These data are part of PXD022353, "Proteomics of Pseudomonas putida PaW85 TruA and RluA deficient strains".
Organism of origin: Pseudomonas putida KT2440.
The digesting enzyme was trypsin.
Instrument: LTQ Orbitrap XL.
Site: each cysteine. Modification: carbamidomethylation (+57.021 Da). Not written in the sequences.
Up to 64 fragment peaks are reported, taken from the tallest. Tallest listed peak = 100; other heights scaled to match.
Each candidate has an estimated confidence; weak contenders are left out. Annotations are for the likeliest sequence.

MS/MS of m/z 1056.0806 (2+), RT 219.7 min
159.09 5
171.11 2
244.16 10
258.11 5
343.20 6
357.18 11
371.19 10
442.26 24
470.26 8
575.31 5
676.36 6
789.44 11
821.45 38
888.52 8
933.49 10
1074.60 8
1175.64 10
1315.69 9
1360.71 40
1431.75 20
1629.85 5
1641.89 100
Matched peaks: {"575.31": "y5", "676.36": "y6 +T", "789.44": "y7 +L", "888.52": "y8 +V", "1074.60": "y9 +W", "1175.64": "y10 +T", "1360.71": "y12 +GQ", "1431.75": "y13 +A", "1641.89": "y15 +PL", "821.45": "y15^2", "171.11": "b2 +VA", "357.18": "b4 +EG", "470.26": "b5 +L", "442.26": "a5", "258.11": "int(AEG)", "371.19": "int(AEGL)", "159.09": "imm. W"}
What it could be:
1. VAEGLPLAGQTWVLTGTLER, 0.99
Modified residues: none; Formula: C95H155N25O29; Precursor error: +2.1 ppm; Matched intensity: 89%; Backbone bonds with an ion: 11 of 19; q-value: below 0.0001; Protein: DNA ligase (ligA, Q88F25); Location: 692-711; Organism: Pseudomonas putida; Precursor neutral mass: 2110.147 Da; Stretches of unproven order: V1-A2, E3-G4, P6-L7, G9-Q10, G16-R20